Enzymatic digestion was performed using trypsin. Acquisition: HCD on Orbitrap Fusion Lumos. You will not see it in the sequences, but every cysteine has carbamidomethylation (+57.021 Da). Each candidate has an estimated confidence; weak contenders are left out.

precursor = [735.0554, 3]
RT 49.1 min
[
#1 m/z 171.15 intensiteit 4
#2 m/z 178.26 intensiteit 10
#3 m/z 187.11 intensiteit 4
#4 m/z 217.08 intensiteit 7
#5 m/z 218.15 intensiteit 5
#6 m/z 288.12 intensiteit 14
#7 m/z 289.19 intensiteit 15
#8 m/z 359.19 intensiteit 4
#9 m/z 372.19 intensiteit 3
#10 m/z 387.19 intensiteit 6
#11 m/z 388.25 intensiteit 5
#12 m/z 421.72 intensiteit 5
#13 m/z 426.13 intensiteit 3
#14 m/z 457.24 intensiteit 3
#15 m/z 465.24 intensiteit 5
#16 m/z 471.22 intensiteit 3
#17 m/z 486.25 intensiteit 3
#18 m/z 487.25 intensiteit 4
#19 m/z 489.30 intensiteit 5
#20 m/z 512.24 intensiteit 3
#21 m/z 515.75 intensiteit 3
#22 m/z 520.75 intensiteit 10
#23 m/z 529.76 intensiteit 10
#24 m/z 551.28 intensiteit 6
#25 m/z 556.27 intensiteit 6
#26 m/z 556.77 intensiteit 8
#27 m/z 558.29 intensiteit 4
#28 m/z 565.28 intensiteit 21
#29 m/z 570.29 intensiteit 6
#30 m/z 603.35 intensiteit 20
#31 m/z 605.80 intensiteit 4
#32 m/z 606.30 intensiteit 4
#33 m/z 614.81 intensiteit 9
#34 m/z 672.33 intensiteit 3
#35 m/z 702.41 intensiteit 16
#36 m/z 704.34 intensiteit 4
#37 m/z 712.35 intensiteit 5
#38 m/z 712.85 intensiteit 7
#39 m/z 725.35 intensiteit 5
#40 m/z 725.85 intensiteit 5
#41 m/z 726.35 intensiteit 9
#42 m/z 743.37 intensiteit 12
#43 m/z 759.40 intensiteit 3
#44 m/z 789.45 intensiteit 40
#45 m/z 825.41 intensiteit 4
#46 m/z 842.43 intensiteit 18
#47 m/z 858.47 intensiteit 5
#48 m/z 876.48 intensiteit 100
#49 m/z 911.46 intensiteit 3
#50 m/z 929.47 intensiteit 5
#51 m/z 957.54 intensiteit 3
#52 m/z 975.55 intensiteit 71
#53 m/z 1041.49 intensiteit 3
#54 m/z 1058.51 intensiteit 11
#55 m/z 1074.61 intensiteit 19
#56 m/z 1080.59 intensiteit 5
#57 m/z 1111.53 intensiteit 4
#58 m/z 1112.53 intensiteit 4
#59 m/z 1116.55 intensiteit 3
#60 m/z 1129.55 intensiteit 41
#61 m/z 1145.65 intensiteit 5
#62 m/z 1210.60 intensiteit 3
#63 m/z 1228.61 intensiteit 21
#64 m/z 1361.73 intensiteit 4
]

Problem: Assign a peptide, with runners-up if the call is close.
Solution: TKEQANAVSEAVVSSVNTVAAK
How sure: 99%
Could also be: n/a

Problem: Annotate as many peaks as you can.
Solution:
ion	m/z
y2	218.15
y3	289.19
y4	388.25
y5	489.30
y6	603.35
y7	702.41
y8	789.45
y9	876.48
y10	975.55
y11	1074.61
y12	1145.65
y14	1361.73
b3	359.19
b4	487.25
b5	558.29
b6	672.33
b7	743.37
b7²⁺	372.19
b8	842.43
b8²⁺	421.72
b9	929.47
b9²⁺	465.24
b10	1058.51
b10²⁺	529.76
b11	1129.55
b11²⁺	565.28
b12	1228.61
b12²⁺	614.81
y9-H2O	858.47
y10-H2O	957.54
b7-H2O	725.35
b8-NH3	825.41
b9-H2O	911.46
b10-NH3	1041.49
b10-H2O²⁺	520.75
b11-H2O	1111.53
b11-NH3	1112.53
b11-H2O²⁺	556.27
b11-NH3²⁺	556.77
b12-H2O	1210.60
b12-H2O²⁺	605.80
b12-NH3²⁺	606.30
VS internal	187.11
SE internal	217.08
SEA internal	288.12
AVSE internal	387.19
KEQA internal	457.24

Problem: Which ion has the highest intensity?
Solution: m/z 876.48 is identified as y9, representing the last 9 residues (SSVNTVAAK), charge 1+.